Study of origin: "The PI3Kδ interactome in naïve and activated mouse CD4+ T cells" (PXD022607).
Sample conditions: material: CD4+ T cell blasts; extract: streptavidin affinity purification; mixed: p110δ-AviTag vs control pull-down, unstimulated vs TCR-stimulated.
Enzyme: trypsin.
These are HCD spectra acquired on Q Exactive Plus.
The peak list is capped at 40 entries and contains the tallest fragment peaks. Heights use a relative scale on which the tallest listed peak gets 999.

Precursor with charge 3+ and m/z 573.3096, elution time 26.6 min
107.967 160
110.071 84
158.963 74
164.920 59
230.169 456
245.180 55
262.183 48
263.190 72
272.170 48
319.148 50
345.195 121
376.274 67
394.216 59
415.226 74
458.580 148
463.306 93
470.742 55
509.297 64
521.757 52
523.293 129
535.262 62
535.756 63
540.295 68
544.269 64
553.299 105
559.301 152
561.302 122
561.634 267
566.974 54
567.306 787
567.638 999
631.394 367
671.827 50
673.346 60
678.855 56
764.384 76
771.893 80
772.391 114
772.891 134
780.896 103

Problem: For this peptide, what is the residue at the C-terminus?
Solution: K = lysine.

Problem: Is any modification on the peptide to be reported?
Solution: Yes, the following: a TMT 6/10/11-plex tag on the N-terminus and a TMT 6/10/11-plex tag on K11.

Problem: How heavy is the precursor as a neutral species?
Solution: 1716.907 Da, calculated as (m/z − 1.00728) × 3.

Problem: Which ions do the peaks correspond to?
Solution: 376.274: y1, 463.306: y2, 631.394: y4, 523.293: y7++, 458.580: y10+++, 345.195: b1, 673.346: b4, 415.226: b5++, 544.269: b7++, 671.827: b10++, 678.855: y10-NH3++, 470.742: b6-H2O++, 535.262: b7-H2O++, 535.756: b7-NH3++, 567.306: precursor-H2O+++, 567.638: precursor-NH3+++, 230.169: intact tag

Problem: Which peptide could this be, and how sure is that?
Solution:
#1 [TMT6plex]-DGRDREEPASK[TMT6plex] | secure, 99%